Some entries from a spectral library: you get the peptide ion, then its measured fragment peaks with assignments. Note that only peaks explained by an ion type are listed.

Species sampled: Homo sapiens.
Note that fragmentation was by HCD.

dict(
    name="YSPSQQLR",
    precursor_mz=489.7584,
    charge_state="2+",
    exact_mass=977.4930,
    ions=[(136.077, 39, "imm(Y)"), (157.099, 5, "SP-CO internal"), (175.121, 13, "y1"), (185.093, 6, "SP internal"), (223.110, 36, "a2"), (251.105, 15, "b2"), (288.209, 4, "y2"), (356.197, 4, "y6-NH3^2"), (364.709, 100, "y6^2"), (408.227, 3, "y7^2"), (416.264, 5, "y3"), (544.324, 26, "y4"), (631.361, 50, "y5"), (728.411, 85, "y6"), (815.453, 6, "y7")]
)
Est. probability: 99%

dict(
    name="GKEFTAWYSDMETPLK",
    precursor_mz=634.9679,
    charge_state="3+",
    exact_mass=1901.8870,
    ions=[(120.081, 19, "imm(F)"), (129.102, 41, "y1-H2O"), (130.086, 9, "y1-NH3"), (136.075, 100, "imm(Y)"), (147.112, 18, "y1"), (159.091, 71, "imm(W)"), (175.071, 6, "SD-CO internal"), (183.149, 15, "PL-CO internal"), (186.123, 21, "b2"), (203.065, 7, "SD internal"), (211.143, 8, "PL internal"), (223.106, 10, "b4-NH3^2"), (230.128, 6, "AW-CO internal"), (231.112, 8, "FT-H2O internal"), (249.123, 5, "FT internal"), (251.101, 5, "YS internal"), (258.123, 10, "AW internal"), (260.196, 9, "y2"), (297.154, 6, "b3-H2O"), (315.166, 6, "b3"), (339.238, 6, "y3-H2O"), (357.248, 69, "y3"), (359.167, 5, "TAW internal"), (366.130, 5, "YSD internal"), (440.284, 6, "y4-H2O"), (458.295, 42, "y4"), (462.233, 6, "b4"), (545.272, 5, "b5-H2O"), (563.281, 5, "b5"), (569.328, 10, "y5-H2O"), (587.341, 21, "y5"), (616.307, 10, "b6-H2O"), (700.368, 5, "y6-H2O"), (718.378, 37, "y6"), (802.382, 6, "b7-H2O"), (820.395, 16, "b7"), (833.403, 30, "y7"), (902.422, 7, "y8-H2O"), (920.435, 57, "y8"), (1065.491, 8, "y9-H2O"), (1083.499, 13, "y9")]
)
Est. probability: 99%

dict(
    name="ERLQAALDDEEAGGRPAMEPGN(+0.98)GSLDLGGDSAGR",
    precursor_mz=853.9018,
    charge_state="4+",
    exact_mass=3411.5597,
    ions=[(102.056, 7, "a1"), (175.119, 7, "y1"), (201.124, 10, "SL internal"), (229.119, 7, "LD internal"), (232.141, 7, "y2"), (258.145, 6, "GSL internal"), (270.108, 12, "PGN(+0.98) internal"), (274.103, 10, "DSA internal"), (327.132, 7, "PGN(+0.98)G internal"), (390.211, 23, "y4"), (505.239, 6, "y5"), (562.260, 30, "y6"), (619.281, 100, "y7"), (678.314, 6, "y15-H2O^2"), (687.318, 24, "y15^2"), (732.365, 34, "y8"), (782.464, 6, "b7"), (806.390, 22, "b15^2"), (847.392, 48, "y9"), (890.440, 5, "b17^2"), (897.485, 8, "b8"), (955.955, 22, "b18^2"), (960.473, 9, "y10"), (1008.462, 6, "b30^3"), (1011.479, 10, "b19-H2O^2"), (1012.495, 14, "b9"), (1020.479, 95, "b19^2"), (1036.479, 6, "y22^2"), (1072.006, 6, "y23^2"), (1097.519, 8, "b21^2"), (1155.024, 13, "b22^2"), (1183.537, 9, "b23^2"), (1218.056, 14, "b24-H2O^2"), (1227.068, 7, "b24^2"), (1341.116, 13, "b26^2")]
)
Est. probability: 99%